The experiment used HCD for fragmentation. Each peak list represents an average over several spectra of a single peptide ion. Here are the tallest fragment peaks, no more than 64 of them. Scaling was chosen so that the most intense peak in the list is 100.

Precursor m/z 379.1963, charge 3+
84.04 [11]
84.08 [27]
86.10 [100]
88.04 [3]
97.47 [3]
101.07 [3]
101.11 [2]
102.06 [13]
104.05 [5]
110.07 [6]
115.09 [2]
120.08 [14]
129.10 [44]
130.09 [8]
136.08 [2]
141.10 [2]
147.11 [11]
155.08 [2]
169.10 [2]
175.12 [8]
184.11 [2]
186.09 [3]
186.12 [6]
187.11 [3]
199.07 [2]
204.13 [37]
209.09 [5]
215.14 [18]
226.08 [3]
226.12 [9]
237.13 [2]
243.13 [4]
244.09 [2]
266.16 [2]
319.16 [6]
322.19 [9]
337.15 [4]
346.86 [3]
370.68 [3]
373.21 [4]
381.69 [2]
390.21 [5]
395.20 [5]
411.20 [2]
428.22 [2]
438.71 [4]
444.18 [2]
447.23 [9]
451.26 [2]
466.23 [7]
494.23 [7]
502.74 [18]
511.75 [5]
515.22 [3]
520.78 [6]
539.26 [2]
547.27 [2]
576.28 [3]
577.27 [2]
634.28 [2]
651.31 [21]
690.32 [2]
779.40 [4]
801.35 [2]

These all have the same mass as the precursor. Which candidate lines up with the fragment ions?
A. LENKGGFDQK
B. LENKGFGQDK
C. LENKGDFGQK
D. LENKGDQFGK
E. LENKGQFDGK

Candidate E.

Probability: 0.99
Ion assignments:
84.04  imm. E-H2O
84.08  imm. K-NH3
86.10  imm. L/I
88.04  imm. D
101.07  imm. Q
101.11  imm. K
102.06  imm. E
120.08  imm. F
129.10  y1-H2O
130.09  y1-NH3
147.11  y1
186.09  GQ internal
186.12  y2-H2O
187.11  y2-NH3
204.13  y2
215.14  a2
226.08  EN-H2O internal
243.13  b2
244.09  EN internal
319.16  y3
381.69  y7-NH3++
390.21  y7++
428.22  NKGQ internal
438.71  y8-NH3++
447.23  y8++
466.23  y4
502.74  y9-H2O++
511.75  y9++
576.28  y5-H2O
577.27  y5-NH3
634.28  y6-NH3
651.31  y6
779.40  y7